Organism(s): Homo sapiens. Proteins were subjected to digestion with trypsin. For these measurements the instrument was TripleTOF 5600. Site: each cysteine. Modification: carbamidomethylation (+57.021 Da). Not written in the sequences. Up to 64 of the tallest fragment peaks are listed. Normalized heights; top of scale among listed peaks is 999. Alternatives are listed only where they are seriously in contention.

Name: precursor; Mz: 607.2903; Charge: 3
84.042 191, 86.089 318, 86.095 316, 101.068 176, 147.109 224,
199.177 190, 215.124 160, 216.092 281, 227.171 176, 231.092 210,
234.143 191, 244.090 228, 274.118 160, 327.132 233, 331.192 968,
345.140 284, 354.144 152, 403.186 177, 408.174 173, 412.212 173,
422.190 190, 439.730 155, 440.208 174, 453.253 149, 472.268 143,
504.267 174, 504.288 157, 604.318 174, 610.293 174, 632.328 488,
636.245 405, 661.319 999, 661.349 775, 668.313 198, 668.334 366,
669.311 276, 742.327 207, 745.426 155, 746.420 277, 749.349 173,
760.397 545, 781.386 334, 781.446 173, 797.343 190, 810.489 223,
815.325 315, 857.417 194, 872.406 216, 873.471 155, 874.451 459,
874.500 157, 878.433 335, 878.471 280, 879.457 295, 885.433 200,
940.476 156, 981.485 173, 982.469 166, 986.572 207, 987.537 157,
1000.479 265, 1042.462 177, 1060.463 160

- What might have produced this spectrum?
  1. NETLGGTCLNVGCIPSK [99%]

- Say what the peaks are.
  86.095,immonium L/I
234.143,y(2)
244.090,b(2)
327.132,b(3)-H2O
331.192,y(3)
345.140,b(3)
440.208,b(4)-H2O
604.318,y(5)
661.319,y(6)
760.397,y(7)
815.325,b(8)-H2O
857.417,y(8)-NH3
874.451,y(8)
987.537,y(9)
1042.462,b(10)-H2O
1060.463,b(10)

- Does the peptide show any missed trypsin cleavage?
  The peptide contains none.

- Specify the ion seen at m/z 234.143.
  The ion observed at m/z 234.143 is y(2). It represents the last 2 residues (SK), charge 1+.

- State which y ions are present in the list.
  y2, y3, y5, y6, y7, y8 and y9.

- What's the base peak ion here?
  m/z 661.319 is assigned as y(6), that is, the last 6 residues (GCIPSK), charge 1+.